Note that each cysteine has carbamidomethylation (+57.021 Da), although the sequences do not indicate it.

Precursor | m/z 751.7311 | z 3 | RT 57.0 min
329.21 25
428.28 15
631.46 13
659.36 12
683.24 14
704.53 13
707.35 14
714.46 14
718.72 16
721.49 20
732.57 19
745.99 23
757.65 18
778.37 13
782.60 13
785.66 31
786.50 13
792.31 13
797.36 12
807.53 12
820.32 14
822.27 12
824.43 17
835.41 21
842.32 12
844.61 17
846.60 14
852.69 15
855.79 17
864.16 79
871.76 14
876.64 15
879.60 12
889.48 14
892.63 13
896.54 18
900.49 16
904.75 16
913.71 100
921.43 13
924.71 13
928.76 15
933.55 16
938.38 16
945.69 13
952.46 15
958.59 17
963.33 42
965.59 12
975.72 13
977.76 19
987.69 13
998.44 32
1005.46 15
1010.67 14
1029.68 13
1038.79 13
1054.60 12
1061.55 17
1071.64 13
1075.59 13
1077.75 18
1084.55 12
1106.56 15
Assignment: CPAVVGVGPIEQLPDYNRIR
How sure: 90%
Modifications: only the fixed ones | Elemental formula: C99H161N29O29S | Bonds covered: 8 of 19 | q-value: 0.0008 | Organism: Pogona vitticeps
Fragment ions: y5 (721.49), y7 (933.55), y12++ (757.65), y13++ (785.66), y15++ (864.16), y16++ (913.71), y17++ (963.33), y18++ (998.44), b3 (329.21), b4 (428.28), precursor-H2O+++ (745.99)

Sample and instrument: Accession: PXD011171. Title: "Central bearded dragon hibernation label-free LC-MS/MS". The biological material was derived from Pogona vitticeps. The proteins had been digested by trypsin. The instrument was Orbitrap Fusion Lumos. Fragment masses are of low resolution, good to about 0.5 m/z.